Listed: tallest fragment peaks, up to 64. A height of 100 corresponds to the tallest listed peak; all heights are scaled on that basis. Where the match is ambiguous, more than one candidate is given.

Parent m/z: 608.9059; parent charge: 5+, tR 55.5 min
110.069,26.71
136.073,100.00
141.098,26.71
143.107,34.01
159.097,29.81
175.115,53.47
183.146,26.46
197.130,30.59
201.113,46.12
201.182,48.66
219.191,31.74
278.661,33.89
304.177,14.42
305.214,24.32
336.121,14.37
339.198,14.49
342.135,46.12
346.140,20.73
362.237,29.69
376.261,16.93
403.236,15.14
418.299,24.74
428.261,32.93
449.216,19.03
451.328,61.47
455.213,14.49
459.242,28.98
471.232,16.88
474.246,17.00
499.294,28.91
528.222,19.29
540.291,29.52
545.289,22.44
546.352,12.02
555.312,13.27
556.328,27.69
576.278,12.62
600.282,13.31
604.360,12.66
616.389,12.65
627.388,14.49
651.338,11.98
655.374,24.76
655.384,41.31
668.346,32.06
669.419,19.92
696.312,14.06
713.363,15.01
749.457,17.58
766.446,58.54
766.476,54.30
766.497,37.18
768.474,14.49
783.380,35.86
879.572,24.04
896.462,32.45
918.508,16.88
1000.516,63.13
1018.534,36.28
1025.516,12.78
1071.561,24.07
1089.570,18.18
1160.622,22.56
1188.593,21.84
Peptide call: [iTRAQ8plex]-GHGVFDTAAIMDGYLYELDQHLDR
ID confidence: confident, 99%
Theoretical neutral mass: 3039.4703 Da; Precursor mass error: +7.5 ppm; Matched intensity: 42%; Bond coverage: 16 of 23; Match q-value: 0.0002; Protein match: Uncharacterized protein (Ahy_A06g030255, A0A445CVP0); Protein positions: 130-153; Neutral mass: 3039.493 Da; Residues whose order the peaks leave open: F5-D6, I10-Y14, L22-R24
Annotated peaks: 403.236 = y3, 540.291 = y4, 668.346 = y5, 783.380 = y6, 896.462 = y7, 1025.516 = y8, 1188.593 = y9, 651.338 = y10^2, 362.237 = b1, 499.294 = b2, 556.328 = b3, 278.661 = b3^2, 655.384 = b4, 459.242 = b6^2, 1018.534 = b7, 1089.570 = b8, 545.289 = b8^2, 1160.622 = b9, 1000.516 = b7-18, 1071.561 = b8-18, 627.388 = a4, 336.121 = DGY internal, 110.069 = imm H, 136.073 = imm Y, 305.214 = cleaved tag

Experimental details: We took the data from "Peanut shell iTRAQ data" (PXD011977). This one is from Arachis hypogaea. Proteins were cut into peptides with trypsin. Acquisition was done on TripleTOF 5600.